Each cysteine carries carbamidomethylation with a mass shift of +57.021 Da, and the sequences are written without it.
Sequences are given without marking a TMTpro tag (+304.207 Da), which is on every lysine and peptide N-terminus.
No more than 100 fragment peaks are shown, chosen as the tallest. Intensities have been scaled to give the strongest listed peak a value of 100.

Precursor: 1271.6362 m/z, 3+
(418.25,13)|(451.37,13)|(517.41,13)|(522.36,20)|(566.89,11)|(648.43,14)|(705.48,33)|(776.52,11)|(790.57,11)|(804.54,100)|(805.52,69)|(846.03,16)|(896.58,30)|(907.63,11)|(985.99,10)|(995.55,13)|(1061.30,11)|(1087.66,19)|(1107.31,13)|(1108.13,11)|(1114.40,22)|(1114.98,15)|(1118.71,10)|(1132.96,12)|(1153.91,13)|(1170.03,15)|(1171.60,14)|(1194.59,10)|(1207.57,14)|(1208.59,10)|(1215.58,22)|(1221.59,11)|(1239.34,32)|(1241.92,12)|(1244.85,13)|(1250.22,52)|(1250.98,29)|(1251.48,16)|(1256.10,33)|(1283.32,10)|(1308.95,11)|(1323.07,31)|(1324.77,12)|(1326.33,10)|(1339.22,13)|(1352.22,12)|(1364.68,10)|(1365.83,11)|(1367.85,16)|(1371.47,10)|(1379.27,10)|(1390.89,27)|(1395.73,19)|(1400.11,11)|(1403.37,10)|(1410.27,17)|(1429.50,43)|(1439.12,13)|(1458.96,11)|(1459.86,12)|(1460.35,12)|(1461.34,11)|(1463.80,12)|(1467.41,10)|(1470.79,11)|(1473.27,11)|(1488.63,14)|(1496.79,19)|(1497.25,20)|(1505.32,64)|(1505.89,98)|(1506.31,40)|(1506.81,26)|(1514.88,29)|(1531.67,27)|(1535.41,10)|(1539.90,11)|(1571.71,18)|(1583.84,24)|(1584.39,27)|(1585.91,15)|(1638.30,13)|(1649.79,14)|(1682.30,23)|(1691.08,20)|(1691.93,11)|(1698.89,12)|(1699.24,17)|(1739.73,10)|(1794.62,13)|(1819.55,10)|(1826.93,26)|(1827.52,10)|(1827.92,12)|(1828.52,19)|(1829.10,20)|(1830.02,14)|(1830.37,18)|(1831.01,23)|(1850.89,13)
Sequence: LVMGVPWYGYDYTCLNLSEDHVCTIAK (0.99)
Formula: C160[13C]14H264N36[15N]4O49S3
Calculated monoisotopic mass: 3811.8909 Da
Cleavages seen: 15 of 26
Observed mass: 3811.887 Da
Identified fragments: b5 804.54, y22^2 1505.32, b4 705.48, y5 896.58, y2 522.36, b7 1087.66, y12^2 846.03, b11 1585.91, b3 648.43, y6 995.55, y1 451.37, b2 517.41, b1 418.25, y10 1463.80, a5 776.52, y7^2 566.89, b10 1470.79

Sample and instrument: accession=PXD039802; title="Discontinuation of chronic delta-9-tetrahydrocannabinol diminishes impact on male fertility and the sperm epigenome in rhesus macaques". Organism: Macaca mulatta. The sample: run type: fraction series; material: seminal fluid; mixed conditions: pre-THC, moderate THC, heavy THC and post-discontinuation samples plus pooled reference. Peptides were generated by digestion with trypsin. Recorded on Orbitrap Fusion. Fragments were measured at unit resolution, so match them within 0.5 m/z.